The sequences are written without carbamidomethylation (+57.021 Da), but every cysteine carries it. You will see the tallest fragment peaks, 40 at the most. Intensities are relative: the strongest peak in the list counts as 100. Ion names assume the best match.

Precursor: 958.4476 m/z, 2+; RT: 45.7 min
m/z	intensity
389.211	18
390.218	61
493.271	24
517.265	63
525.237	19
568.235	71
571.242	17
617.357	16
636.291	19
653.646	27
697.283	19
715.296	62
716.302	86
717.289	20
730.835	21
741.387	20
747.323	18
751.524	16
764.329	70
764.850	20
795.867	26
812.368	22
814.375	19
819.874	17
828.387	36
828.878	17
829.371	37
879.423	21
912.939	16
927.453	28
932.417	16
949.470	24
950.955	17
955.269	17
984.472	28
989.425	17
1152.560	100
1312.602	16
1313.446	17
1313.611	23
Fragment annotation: y5 = 568.235, y6 = 715.296, y7 = 814.375, y8 = 927.453, y9 = 984.472, y11 = 1152.560, y12 = 1312.602, y15++ = 828.387, b3 = 389.211, b4 = 517.265, b6 = 764.329, b8 = 932.417, b9 = 989.425, y6-H2O = 697.283, y15-NH3++ = 819.874, y12 M+1 = 1313.611
Proposed peptide: LFQQSCPAGLVFSSSCK
How sure: 0.99
Modified residues: only the fixed ones
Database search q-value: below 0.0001
Observed mass: 1914.881 Da
Residues whose order the peaks leave open: L1-F2, P7-A8, S13-K17

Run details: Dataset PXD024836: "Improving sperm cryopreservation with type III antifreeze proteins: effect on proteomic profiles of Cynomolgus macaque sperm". Sample conditions: organism: Macaca fascicularis; material: sperm. Digestion: trypsin. The mass spectrometer was timsTOF Pro.